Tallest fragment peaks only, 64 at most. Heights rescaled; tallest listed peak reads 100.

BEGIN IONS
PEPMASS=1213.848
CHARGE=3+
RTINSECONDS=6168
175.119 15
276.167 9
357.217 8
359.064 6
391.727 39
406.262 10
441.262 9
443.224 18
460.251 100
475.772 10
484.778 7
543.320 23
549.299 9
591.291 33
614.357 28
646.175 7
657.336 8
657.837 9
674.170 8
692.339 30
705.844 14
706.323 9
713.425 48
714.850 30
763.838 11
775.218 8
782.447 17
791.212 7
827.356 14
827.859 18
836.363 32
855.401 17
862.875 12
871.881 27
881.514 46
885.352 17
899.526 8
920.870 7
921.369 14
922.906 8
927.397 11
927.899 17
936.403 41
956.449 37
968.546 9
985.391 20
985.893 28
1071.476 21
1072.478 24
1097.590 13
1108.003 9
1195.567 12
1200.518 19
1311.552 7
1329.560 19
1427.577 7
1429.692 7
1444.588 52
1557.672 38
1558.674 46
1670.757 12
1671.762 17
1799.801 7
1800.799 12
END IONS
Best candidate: (+304.21)-THAVS(+79.97)VSETDDY(+79.97)AEIIDEEDTYTMPSTR (95%)
Mods: a TMTpro tag on the N-terminus, phosphorylation on S5 and phosphorylation on Y12
Formula: C141[13C]7H230N34[15N]2O64P2S
Matched intensity: 87%
Ions assigned: y1 (175.119), y2 (276.167), y4 (460.251), y5 (591.291), y6 (692.339), y7 (855.401), y8 (956.449), y9 (1071.476), y10 (1200.518), y11 (1329.560), y12 (1444.588), y13 (1557.672), y14 (1670.757), y15 (1799.801), b1 (406.262), b2 (543.320), b3 (614.357), b4 (713.425), b4++ (357.217), b8 (1195.567), b10++ (706.323), b11++ (763.838), b12++ (885.352), b13++ (920.870), b14++ (985.391), y4-NH3 (443.224), y11-H2O (1311.552), b5-H3PO4 (782.447), b5-H3PO4++ (391.727), b6-H3PO4 (881.514), b6-H3PO4++ (441.262), b7-H3PO4 (968.546), b7-H3PO4++ (484.778), b8-H3PO4 (1097.590), b8-H3PO4++ (549.299), b10-H3PO4++ (657.336), b11-H3PO4++ (714.850), b12-H3PO4++ (836.363), b13-H3PO4++ (871.881), b14-H3PO4++ (936.403), internal DY(+79.97) (359.064), b10-H3PO4++ isotope (657.837), b13++ isotope (921.369), b14++ isotope (985.893), y9 isotope (1072.478), y13 isotope (1558.674), y14 isotope (1671.762), y15 isotope (1800.799)

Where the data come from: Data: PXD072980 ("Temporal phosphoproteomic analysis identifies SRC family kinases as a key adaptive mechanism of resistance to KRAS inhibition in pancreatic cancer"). Sample origin: Homo sapiens. Recorded for this sample: strain: SU.86.86; material: pancreatic cancer cells. The proteins had been digested by trypsin. Tandem mass spectra were obtained on Orbitrap Exploris 480 by means of HCD fragmentation.